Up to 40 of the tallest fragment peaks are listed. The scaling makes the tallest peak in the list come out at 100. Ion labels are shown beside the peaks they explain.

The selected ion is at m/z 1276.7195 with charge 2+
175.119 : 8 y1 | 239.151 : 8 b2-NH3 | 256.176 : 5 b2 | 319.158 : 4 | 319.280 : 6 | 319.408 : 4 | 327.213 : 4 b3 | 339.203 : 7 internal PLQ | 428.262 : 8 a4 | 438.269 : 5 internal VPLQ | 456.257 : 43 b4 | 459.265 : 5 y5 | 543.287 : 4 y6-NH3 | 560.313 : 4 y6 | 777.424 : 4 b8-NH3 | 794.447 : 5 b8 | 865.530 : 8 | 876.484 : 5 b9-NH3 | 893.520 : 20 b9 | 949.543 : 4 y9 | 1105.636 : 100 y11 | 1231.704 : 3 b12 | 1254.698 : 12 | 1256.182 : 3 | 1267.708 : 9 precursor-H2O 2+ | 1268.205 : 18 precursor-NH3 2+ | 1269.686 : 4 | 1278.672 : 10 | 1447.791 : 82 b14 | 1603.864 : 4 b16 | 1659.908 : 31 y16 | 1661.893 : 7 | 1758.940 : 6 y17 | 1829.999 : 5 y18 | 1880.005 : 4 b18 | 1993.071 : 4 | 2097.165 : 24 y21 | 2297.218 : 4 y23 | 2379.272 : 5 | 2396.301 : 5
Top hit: VRAEPGLAVPLQTDGVYLITGGLGR
Assignment confidence: confident, 99%
Precursor mass error: +4.8 ppm; Explained intensity: 86%; Bonds covered: 13 of 24

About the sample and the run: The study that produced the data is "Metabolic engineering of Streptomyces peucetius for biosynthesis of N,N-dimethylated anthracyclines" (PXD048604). The sample material stems from Streptomyces peucetius subsp. caesius. Digest: trypsin. Which instrument and fragmentation? Q Exactive HF and HCD.